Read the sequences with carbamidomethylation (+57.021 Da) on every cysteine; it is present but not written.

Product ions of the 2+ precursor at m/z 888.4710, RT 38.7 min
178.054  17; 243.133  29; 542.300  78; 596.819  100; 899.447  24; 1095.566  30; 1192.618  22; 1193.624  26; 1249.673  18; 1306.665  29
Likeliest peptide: ELVGAGGPPVEEVPAAQR 0.90
Modified residues: none
Elemental formula: C77H126N22O26
Monoisotopic mass: 1774.9214 Da
Precursor error: +3.4 ppm
Explained intensity: 96%
Protein: Cytochrome C assembly membrane protein (RAM_02560, A0A9R0NQY5)
Protein's organism: Amycolatopsis mediterranei
Peak assignments:
178.054  17 <?>; 243.133  29 <b2>; 542.300  78 <y5>; 596.819  100 <y11++>; 899.447  24 <y8>; 1095.566  30 <y10>; 1192.618  22 <y11>; 1193.624  26 <y11 isotope>; 1249.673  18 <y12>; 1306.665  29 <y13>

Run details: Taxon: Amycolatopsis mediterranei S699. The sample: material: cells. The protein sample was treated with trypsin for digestion. Which instrument? Q Exactive.